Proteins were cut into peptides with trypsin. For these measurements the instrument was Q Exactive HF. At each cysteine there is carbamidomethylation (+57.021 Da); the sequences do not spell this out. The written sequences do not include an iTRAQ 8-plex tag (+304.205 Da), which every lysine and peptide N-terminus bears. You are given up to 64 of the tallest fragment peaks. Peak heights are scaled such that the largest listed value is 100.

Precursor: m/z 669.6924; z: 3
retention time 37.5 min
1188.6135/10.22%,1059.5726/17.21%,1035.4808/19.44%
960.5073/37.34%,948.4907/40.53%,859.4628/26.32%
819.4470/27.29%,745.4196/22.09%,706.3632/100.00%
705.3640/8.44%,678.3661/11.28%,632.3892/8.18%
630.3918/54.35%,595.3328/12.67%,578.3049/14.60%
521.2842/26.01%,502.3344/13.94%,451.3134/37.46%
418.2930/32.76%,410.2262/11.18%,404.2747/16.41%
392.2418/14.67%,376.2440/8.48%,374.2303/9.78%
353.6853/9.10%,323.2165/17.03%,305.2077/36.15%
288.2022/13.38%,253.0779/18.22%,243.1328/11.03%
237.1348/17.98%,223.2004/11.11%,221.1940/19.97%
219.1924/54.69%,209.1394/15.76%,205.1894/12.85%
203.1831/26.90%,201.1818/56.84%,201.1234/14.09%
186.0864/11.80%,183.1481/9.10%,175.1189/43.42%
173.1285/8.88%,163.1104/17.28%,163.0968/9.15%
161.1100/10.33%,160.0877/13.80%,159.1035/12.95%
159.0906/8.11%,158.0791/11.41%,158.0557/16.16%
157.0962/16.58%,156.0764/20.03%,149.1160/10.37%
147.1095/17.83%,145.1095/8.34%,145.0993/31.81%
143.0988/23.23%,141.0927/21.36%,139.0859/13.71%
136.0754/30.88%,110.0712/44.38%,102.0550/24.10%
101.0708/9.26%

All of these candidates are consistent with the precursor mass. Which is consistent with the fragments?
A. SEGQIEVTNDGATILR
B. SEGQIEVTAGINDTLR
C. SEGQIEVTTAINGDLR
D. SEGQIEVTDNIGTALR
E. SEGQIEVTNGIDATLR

SEGQIEVTNDGATILR, choice A. Looking at matched b and y ions, we get 15 for A, 12 for B, 12 for C, 13 for D and 13 for E.

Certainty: very high, 99%
Fragment matches: 101.0708 (imm. Q); 102.0550 (imm. E); 175.1189 (y1); 288.2022 (y2); 392.2418 (b1); 502.3344 (y4); 521.2842 (b2); 578.3049 (b3); 630.3918 (y6); 678.3661 (a4); 706.3632 (b4); 745.4196 (y7); 819.4470 (b5); 859.4628 (y8); 948.4907 (b6); 960.5073 (y9); 1059.5726 (y10); 1188.6135 (y11)